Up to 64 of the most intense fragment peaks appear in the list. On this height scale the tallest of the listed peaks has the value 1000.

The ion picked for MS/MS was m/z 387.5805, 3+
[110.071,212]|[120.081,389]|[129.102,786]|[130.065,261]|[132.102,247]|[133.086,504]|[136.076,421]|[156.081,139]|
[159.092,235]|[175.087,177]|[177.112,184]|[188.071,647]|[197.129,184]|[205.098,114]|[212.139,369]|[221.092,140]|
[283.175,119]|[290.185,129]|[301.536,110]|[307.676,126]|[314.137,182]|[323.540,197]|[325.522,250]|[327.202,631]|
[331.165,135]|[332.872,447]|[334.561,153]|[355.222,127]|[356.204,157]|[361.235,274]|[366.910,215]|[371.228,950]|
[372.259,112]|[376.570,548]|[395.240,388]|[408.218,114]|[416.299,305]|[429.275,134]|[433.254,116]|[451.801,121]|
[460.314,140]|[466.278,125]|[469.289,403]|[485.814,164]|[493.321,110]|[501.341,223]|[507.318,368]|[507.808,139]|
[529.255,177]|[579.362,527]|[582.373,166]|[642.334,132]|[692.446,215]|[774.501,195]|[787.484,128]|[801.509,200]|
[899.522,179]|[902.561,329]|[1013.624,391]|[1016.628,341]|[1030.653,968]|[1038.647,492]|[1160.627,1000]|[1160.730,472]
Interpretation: QRAILYKRL (confidence 90%)
Mods: none
Chemical formula: C53H93N17O12
Cleavages seen: 5 of 8
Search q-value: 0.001
From protein: Large ribosomal subunit protein eL8 (RPL7A, P62424)
Position in protein: 66-74
Species: Homo sapiens
Residues whose order the peaks leave open: Q1-A3, K7-R8
Identified fragments:
[110.071,212] "n/a"|[120.081,389] "n/a"|[129.102,786] "n/a"|[130.065,261] "n/a"|[132.102,247] "y1"|[133.086,504] "n/a"|[136.076,421] "Imm-Y"|[156.081,139] "n/a"|
[159.092,235] "n/a"|[175.087,177] "n/a"|[177.112,184] "n/a"|[188.071,647] "n/a"|[197.129,184] "n/a"|[205.098,114] "n/a"|[212.139,369] "n/a"|[221.092,140] "n/a"|
[283.175,119] "b5-NH3++"|[290.185,129] "y4++"|[301.536,110] "n/a"|[307.676,126] "n/a"|[314.137,182] "n/a"|[323.540,197] "n/a"|[325.522,250] "n/a"|[327.202,631] "n/a"|
[331.165,135] "n/a"|[332.872,447] "n/a"|[334.561,153] "n/a"|[355.222,127] "n/a"|[356.204,157] "b3"|[361.235,274] "n/a"|[366.910,215] "n/a"|[371.228,950] "n/a"|
[372.259,112] "n/a"|[376.570,548] "n/a"|[395.240,388] "n/a"|[408.218,114] "n/a"|[416.299,305] "y3"|[429.275,134] "n/a"|[433.254,116] "n/a"|[451.801,121] "n/a"|
[460.314,140] "n/a"|[466.278,125] "n/a"|[469.289,403] "b4"|[485.814,164] "n/a"|[493.321,110] "n/a"|[501.341,223] "n/a"|[507.318,368] "n/a"|[507.808,139] "n/a"|
[529.255,177] "n/a"|[579.362,527] "y4"|[582.373,166] "b5"|[642.334,132] "n/a"|[692.446,215] "y5"|[774.501,195] "n/a"|[787.484,128] "n/a"|[801.509,200] "n/a"|
[899.522,179] "n/a"|[902.561,329] "n/a"|[1013.624,391] "n/a"|[1016.628,341] "n/a"|[1030.653,968] "n/a"|[1038.647,492] "n/a"|[1160.627,1000] "n/a"|[1160.730,472] "p"

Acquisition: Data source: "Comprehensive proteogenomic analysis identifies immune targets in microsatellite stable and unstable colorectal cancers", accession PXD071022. In terms of species, the sample is from Homo sapiens. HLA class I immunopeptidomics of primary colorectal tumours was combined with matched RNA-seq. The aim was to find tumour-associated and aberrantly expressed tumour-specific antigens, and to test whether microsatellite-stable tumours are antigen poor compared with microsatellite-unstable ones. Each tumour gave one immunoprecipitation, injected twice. Recorded for this sample: material: primary tumor tissue (colon); clinical group: colorectal adenocarcinoma; extract: HLA class I peptides (W6/32 immunoprecipitation). No protease digestion was performed before the peptides were measured. Measurements were performed with Orbitrap Ascend as the instrument.